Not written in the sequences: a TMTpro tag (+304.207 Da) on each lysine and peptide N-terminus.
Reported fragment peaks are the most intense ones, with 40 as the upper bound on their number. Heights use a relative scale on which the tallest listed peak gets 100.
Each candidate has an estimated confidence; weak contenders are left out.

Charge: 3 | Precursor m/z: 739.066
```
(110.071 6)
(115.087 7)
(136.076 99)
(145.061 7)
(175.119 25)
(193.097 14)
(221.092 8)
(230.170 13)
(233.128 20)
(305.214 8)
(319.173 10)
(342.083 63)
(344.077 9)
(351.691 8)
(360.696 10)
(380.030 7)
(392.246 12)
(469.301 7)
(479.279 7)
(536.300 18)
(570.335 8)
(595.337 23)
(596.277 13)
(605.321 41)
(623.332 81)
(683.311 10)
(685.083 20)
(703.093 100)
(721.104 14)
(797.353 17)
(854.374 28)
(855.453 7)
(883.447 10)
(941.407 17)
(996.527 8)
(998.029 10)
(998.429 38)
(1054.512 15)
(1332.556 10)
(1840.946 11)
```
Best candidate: AKEM(+15.99)QQQELAQMR (prob. 0.40) or AKEMQQQELAQM(+15.99)R (prob. 0.20)
Too few site-determining ions to place the modification firmly.
Matched peaks (top candidate): {"y1": 175.119, "intact tag": 305.214, "b3++": 469.301}

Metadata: The sample was prepared from Homo sapiens. Peptides were generated by digestion with trypsin. Fragmentation by HCD; spectra measured on Orbitrap Exploris 480.